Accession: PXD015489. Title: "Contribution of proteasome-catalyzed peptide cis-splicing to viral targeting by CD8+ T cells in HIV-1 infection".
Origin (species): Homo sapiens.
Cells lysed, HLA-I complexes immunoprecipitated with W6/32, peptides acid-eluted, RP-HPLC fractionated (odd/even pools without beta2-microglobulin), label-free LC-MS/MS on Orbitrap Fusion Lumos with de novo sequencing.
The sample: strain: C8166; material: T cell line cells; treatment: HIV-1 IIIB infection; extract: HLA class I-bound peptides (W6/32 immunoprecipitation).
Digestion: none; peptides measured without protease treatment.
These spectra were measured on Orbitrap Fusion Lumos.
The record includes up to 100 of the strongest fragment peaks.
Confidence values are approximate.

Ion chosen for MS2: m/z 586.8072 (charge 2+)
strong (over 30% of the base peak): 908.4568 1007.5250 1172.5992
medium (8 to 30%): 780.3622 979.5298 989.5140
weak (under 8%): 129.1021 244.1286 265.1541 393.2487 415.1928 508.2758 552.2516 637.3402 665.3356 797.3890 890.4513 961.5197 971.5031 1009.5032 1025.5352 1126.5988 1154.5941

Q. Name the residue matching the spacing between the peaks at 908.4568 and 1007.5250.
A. The difference is 99.0682, which corresponds to valine (V), residue mass 99.0684.

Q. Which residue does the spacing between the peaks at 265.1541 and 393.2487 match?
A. They sit 128.0946 apart, and that matches lysine (K) (residue mass 128.0950).

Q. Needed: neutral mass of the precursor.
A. M = (m/z − 1.00728) × 2 = 1171.600 Da.

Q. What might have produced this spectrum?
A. REEHIDKVF
Estimated confidence: 99%

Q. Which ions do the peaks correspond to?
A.
y2	265.1541
y3	393.2487
y4	508.2758
b3	415.1928
b4	552.2516
b5	665.3356
b6	780.3622
b7	908.4568
b8	1007.5250
b7-H2O	890.4513
b8-H2O	989.5140
a5	637.3402
a8	979.5298
parent	1172.5992
internal DK	244.1286

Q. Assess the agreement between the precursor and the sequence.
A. The mass error is +1.1 ppm, as the calculated m/z is 586.8066.

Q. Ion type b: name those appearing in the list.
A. b3, b4, b5, b6, b7 and b8.

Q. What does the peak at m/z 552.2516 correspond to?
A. The ion b4 gives the peak at m/z 552.2516; it corresponds to the first 4 residues (REEH), charge 1+.